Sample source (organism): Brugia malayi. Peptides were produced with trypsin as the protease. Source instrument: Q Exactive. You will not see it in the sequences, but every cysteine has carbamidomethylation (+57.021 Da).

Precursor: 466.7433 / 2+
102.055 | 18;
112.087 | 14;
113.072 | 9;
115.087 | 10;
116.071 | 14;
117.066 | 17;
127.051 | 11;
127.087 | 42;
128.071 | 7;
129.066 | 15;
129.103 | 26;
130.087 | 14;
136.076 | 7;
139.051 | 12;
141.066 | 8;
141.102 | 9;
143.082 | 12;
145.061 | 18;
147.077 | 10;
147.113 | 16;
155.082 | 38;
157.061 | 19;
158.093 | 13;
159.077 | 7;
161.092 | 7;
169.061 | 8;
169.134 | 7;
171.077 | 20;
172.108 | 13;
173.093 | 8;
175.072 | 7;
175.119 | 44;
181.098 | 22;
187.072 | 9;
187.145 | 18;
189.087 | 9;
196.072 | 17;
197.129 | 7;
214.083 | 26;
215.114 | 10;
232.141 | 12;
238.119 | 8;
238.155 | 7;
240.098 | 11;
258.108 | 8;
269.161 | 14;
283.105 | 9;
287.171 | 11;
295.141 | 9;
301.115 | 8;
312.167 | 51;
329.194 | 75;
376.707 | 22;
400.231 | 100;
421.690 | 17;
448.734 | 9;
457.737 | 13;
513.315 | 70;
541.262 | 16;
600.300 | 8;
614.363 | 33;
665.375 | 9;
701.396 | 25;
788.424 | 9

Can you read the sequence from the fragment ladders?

Precursor at m/z 466.7433 and 2+, hence neutral mass 931.472 Da.

y series, reading in from the C-terminus, initial value water plus a proton (19.018):
y1 175.119: +156.101 = R
y2 232.141: +57.022 = G
y3 329.194: +97.053 = P
y4 400.231: +71.037 = A
y5 513.315: +113.084 = L/I
y6 614.363: +101.048 = T
y7 701.396: +87.033 = S
y8 788.424: +87.028 = S
Taking the last y ion from MH+ leaves 144.06 = possibly G + S

Reading, N- to C-terminus: (144.06 Da)SSTLAPGR (unresolved stretches are given as masses). L stands for leucine or isoleucine, which have the same mass.

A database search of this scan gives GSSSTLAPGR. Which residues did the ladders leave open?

- GS: calculated 144.053, observed 144.06
Whole peptide: calculated 931.472 Da, measured 931.472.

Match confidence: high
Fragment annotation: 112.087 -> Imm-R-NH3, 117.066 -> a2, 127.051 -> b2-H2O, 127.087 -> internal PG-CO, 145.061 -> b2, 147.077 -> internal SS-CO, 155.082 -> internal PG, 157.061 -> internal SS-H2O, 158.093 -> y1-NH3, 161.092 -> internal ST-CO, 171.077 -> internal ST-H2O, 175.072 -> internal SS, 175.119 -> y1, 189.087 -> internal ST, 214.083 -> b3-H2O, 215.114 -> y2-NH3, 232.141 -> y2, 301.115 -> b4-H2O, 312.167 -> y3-NH3, 329.194 -> y3, 400.231 -> y4, 457.737 -> precursor-H2O(2+), 513.315 -> y5, 614.363 -> y6, 701.396 -> y7, 788.424 -> y8